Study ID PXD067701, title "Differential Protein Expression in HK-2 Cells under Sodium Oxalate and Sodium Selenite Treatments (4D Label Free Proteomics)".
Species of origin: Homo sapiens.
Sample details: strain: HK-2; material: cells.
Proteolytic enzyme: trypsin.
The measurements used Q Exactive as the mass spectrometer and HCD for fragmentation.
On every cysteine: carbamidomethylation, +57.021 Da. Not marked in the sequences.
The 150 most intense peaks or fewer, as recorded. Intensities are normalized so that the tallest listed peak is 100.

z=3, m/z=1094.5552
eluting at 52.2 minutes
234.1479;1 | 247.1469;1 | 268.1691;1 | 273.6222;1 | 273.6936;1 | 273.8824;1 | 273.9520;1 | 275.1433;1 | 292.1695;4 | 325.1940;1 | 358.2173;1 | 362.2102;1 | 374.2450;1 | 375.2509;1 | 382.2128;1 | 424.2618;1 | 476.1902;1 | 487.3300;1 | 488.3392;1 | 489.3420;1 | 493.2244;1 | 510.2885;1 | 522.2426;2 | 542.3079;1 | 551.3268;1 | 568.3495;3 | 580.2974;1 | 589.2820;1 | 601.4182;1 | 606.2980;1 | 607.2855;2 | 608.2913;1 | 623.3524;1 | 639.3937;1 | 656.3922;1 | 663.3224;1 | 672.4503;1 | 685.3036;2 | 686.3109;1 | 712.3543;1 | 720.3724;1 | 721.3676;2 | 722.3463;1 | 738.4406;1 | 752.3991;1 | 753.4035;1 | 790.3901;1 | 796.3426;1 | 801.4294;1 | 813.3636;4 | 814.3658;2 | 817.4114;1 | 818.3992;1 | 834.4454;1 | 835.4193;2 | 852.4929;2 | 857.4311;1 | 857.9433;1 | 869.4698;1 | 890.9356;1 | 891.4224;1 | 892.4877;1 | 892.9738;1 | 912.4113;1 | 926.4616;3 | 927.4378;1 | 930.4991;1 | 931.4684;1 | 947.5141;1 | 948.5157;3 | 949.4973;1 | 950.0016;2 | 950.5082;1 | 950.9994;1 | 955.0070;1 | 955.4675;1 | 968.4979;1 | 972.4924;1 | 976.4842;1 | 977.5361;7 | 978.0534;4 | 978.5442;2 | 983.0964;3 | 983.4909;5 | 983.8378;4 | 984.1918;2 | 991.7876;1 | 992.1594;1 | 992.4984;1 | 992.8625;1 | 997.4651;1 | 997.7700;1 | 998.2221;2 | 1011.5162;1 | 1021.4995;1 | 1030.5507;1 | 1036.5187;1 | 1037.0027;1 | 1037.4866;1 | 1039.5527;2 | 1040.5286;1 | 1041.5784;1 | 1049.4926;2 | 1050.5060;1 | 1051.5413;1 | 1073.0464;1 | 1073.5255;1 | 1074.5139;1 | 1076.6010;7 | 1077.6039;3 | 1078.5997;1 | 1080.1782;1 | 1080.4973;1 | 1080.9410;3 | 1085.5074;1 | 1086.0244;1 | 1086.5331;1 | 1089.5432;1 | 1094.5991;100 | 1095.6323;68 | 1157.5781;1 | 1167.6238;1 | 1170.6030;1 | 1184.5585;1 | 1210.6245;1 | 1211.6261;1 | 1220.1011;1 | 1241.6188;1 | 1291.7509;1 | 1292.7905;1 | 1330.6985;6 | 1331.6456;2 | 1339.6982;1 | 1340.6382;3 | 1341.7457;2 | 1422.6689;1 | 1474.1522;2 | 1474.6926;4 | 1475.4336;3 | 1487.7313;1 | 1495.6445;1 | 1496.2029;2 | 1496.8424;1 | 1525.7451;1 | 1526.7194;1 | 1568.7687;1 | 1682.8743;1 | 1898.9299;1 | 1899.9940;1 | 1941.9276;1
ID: YKPAVNQIECHPYLTQEK[+43.0058]LIQYCQSK (long shot, 35%)
Observed mass: 3280.644 Da
Interpreted peaks:
y2+	234.1479
b2-NH3+	275.1433
b2+	292.1695
y3+	362.2102
y4+	522.2426
b5-NH3+	542.3079
y5+	685.3036
y5+ M+1	686.3109
y6-NH3+	796.3426
b7+	801.4294
y6+	813.3636
y6+ M+1	814.3658
b14++	857.4311
y7+	926.4616
b17++	1036.5187
y8+	1039.5527
y18++	1184.5585
y9+	1210.6245
y9+ M+1	1211.6261
y10+	1339.6982
b11+	1340.6382
y12+	1568.7687